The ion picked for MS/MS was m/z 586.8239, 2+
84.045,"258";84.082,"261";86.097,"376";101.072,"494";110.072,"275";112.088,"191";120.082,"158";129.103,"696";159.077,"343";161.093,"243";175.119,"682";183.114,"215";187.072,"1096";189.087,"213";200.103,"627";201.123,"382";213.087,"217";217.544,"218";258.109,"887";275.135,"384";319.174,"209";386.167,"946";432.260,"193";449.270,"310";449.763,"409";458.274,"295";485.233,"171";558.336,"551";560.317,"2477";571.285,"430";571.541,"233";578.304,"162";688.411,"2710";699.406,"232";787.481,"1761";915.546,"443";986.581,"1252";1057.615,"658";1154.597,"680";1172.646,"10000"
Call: DAAQVKGAIGSR
ID confidence: very strong
Modified residues: none; Formula: C48H85N17O17; Calculated monoisotopic mass: 1171.6309 Da; Share of listed intensity explained: 84%; Bond coverage: 9 of 11; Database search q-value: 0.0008; Organism: Homo sapiens; Order not fixed by the main ion series: G7-A8, G10-S11
Peak assignments:
84.045,"258" <immonium Q-NH3>;84.082,"261" <immonium K-NH3>;86.097,"376" <immonium L/I>;101.072,"494" <immonium Q>;110.072,"275" <?>;112.088,"191" <immonium R-NH3>;120.082,"158" <?>;129.103,"696" <?>;159.077,"343" <a(2)+>;161.093,"243" <?>;175.119,"682" <y(1)+>;183.114,"215" <?>;187.072,"1096" <b(2)+>;189.087,"213" <?>;200.103,"627" <int AQ>;201.123,"382" <?>;213.087,"217" <?>;217.544,"218" <?>;258.109,"887" <b(3)+>;275.135,"384" <?>;319.174,"209" <y(3)+>;386.167,"946" <b(4)+>;432.260,"193" <y(4)+>;449.270,"310" <y(9)-H2O++>;449.763,"409" <y(9)-NH3++>;458.274,"295" <y(9)++>;485.233,"171" <b(5)+>;558.336,"551" <?>;560.317,"2477" <y(6)+>;571.285,"430" <?>;571.541,"233" <?>;578.304,"162" <precursor-NH3++>;688.411,"2710" <y(7)+>;699.406,"232" <?>;787.481,"1761" <y(8)+>;915.546,"443" <y(9)+>;986.581,"1252" <y(10)+>;1057.615,"658" <y(11)+>;1154.597,"680" <?>;1172.646,"10000" <precursor+>

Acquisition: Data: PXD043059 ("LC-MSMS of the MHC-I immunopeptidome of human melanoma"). The origin of the sample is Homo sapiens. The sample: extract: MHC class I immunoprecipitated peptides. The peptides were not produced by a protease digestion step. The peptides were measured on orbitrap.